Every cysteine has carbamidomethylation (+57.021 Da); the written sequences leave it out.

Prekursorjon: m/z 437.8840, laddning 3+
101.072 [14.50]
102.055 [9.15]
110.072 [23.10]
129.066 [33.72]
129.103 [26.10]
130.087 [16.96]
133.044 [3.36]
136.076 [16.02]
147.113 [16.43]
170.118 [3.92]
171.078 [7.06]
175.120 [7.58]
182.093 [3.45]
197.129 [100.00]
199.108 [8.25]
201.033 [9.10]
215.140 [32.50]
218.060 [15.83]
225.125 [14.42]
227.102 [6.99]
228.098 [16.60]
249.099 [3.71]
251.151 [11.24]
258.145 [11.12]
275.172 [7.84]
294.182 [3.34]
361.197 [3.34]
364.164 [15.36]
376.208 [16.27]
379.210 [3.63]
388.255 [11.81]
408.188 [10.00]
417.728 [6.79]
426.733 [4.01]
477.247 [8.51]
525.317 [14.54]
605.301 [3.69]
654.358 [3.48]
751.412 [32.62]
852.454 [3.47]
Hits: {"EIGCTPEHLQK": "99%"}
Modifications: only the fixed ones
Elemental formula: C55H90N16O19S
Precursor mass error: +1.0 ppm
Share of listed intensity explained: 61%
Cleavages seen: 7 of 10
Protein: fumarate reductase (NADH) (NCU02580, Q7SHN7)
Residues: 346-356
Species: Neurospora crassa
Residues whose order the peaks leave open: E1-C4
Fragment matches: y1 147.113 | y2 275.172 | y3 388.255 | y4 525.317 | y5 654.358 | y6 751.412 | y6(2+) 376.208 | y7 852.454 | y7(2+) 426.733 | y1-18 129.103 | y1-17 130.087 | y2-17 258.145 | y7-18(2+) 417.728 | b2-18 225.125 | a1 102.055 | a2 215.140 | int TP 199.108 | int GC 218.060 | int PE 227.102 | int HL 251.151 | int PEH 364.164 | int HLQ 379.210 | int PEHL 477.247 | int PEHLQ 605.301 | imm Q 101.072 | imm H 110.072 | imm C(cam) 133.044

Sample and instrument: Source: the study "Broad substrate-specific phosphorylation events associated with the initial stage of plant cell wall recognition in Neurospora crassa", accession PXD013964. This one is from Neurospora crassa. Sample details: strain: FGSC 2489; genotype: wild type; medium: Vogel's salts, pre-grown on 2% sucrose; treatment: cellobiose; dose: 0.5%; time: 2 minute. Protease for the digest: trypsin. Measurements were performed with Q Exactive as the instrument.